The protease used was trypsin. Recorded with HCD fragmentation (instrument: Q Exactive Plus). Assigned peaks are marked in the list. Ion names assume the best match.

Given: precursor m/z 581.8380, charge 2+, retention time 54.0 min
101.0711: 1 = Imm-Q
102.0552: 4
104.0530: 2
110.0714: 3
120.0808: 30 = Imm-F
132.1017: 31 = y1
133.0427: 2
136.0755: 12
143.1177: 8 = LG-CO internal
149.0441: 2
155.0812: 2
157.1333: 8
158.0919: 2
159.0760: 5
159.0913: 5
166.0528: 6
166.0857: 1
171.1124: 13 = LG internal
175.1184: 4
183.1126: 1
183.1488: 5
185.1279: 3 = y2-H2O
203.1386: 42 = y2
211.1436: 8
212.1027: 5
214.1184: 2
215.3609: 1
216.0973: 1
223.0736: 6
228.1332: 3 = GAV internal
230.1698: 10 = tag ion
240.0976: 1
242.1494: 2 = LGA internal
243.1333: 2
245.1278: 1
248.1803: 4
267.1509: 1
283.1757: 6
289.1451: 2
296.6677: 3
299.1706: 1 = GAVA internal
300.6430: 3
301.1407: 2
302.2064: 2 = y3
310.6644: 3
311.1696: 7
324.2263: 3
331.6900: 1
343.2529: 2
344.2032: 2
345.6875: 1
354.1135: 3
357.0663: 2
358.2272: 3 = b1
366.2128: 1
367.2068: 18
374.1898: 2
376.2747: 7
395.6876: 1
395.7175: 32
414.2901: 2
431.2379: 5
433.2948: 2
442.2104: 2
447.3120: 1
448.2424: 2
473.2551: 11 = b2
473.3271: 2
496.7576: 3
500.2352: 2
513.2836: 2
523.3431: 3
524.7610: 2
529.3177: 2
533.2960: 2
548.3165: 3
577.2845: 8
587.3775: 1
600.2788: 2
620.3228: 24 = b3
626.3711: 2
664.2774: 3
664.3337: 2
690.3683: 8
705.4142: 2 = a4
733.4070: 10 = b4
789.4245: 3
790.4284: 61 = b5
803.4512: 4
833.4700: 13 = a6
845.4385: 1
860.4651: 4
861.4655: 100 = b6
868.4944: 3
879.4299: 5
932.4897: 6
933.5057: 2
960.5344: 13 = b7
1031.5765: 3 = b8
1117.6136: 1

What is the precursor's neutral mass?
Mass (neutral) 1161.661 Da, computed as (m/z − 1.00728) × 2.

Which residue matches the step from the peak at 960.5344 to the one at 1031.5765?
The spacing of 71.0421 matches alanine (A), whose residue mass is 71.0371.

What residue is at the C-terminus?
L/I, that is, leucine or isoleucine.

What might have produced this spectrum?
{"(tmt)-QDFLGAVAL": "99%"}

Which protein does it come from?
Fumarate reductase iron-sulfur subunit (DQK91_19495, A0A6P1ZFC1), residues 167 to 175.

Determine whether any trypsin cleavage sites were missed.
Count: 0.

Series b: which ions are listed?
b1, b2, b3, b4, b5, b6, b7 and b8.

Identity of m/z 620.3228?
Ion: b3. m/z: 620.3228. Corresponds to the first 3 residues (QDF), charge 1+.